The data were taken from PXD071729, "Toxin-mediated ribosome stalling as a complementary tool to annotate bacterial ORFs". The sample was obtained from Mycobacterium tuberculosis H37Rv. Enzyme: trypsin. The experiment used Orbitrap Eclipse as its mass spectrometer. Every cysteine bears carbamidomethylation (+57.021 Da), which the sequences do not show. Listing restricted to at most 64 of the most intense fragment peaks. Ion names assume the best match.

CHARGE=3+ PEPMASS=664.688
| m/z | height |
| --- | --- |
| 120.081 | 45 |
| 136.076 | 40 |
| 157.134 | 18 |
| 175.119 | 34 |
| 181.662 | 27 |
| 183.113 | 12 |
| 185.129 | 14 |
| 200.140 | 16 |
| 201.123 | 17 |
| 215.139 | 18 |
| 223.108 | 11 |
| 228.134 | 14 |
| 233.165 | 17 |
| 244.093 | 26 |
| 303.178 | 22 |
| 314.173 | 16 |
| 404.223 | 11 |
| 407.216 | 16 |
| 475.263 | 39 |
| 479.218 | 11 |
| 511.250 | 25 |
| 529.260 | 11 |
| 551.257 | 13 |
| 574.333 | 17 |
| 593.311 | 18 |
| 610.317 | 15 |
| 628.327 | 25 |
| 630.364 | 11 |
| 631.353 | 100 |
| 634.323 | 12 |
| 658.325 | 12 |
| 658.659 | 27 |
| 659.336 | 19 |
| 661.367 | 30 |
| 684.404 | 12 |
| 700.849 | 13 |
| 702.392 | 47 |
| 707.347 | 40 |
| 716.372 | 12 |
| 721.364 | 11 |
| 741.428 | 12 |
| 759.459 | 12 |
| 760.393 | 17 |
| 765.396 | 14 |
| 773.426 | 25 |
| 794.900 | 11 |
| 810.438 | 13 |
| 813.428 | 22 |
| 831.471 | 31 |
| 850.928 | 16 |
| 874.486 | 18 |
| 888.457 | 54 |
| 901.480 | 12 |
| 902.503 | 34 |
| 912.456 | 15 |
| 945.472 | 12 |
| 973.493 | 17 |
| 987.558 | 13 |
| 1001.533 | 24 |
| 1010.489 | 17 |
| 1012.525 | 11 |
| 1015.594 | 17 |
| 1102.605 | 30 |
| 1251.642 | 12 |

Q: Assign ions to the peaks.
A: y1 +R = 175.119 | y2 +Q = 303.178 | y3 +T = 404.223 | y4 +A = 475.263 | y5 +V = 574.333 | y6 +G = 631.353 | y7 +A = 702.392 | y8 +A = 773.426 | y9 +D = 888.457 | y10 +L = 1001.533 | y12 +SY = 1251.642 | b2 +DQ = 244.093 | b5 +ATL = 529.260 | b6 +V = 628.327 | b5-H2O = 511.250 | b6-H2O = 610.317 | b8-H2O = 810.438 | b9-H2O = 973.493 | int(IS-H2O) = 183.113 | int(IS) = 201.123 | int(TL) = 215.139 | int(AGV) = 228.134 | int(SYLD) = 479.218 | imm. Y = 136.076

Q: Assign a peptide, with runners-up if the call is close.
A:
- DQATLVISYLDAAGVATQR: 99%

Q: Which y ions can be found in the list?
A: y1, y2, y3, y4, y5, y6, y7, y8, y9, y10 and y12.